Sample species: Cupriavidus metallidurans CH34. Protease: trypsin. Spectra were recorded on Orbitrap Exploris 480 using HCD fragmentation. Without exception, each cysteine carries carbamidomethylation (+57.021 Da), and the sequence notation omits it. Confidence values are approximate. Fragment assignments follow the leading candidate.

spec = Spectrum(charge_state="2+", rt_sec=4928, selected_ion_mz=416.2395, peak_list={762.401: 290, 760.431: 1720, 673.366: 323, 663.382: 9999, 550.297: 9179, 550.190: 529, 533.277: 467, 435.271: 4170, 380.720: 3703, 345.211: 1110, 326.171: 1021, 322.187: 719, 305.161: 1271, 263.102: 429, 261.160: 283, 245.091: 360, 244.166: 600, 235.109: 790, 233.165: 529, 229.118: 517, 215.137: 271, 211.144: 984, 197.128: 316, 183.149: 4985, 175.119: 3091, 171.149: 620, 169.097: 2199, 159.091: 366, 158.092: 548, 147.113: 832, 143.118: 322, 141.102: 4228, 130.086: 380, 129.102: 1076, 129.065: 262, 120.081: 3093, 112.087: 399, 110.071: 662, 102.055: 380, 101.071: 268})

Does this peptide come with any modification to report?
No, none.

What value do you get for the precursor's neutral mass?
830.464 Da, calculated as (m/z − 1.00728) × 2.

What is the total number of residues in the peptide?
Number of residues: 7.

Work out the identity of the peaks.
[(175.119, "y1 +R"), (322.187, "y2 +F"), (435.271, "y3 +L"), (550.297, "y4 +D"), (663.382, "y5 +L"), (760.431, "y6 +P"), (380.720, "y6++"), (169.097, "b2 +AP"), (158.092, "y1-NH3"), (305.161, "y2-NH3"), (141.102, "a2"), (183.149, "internal-PL-CO"), (211.144, "internal-PL"), (229.118, "internal-LD"), (233.165, "internal-LF-CO"), (261.160, "internal-LF"), (326.171, "internal-PLD"), (112.087, "imm. R-NH3"), (120.081, "imm. F")]

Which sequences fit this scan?
APLDLFR (confidence 99%)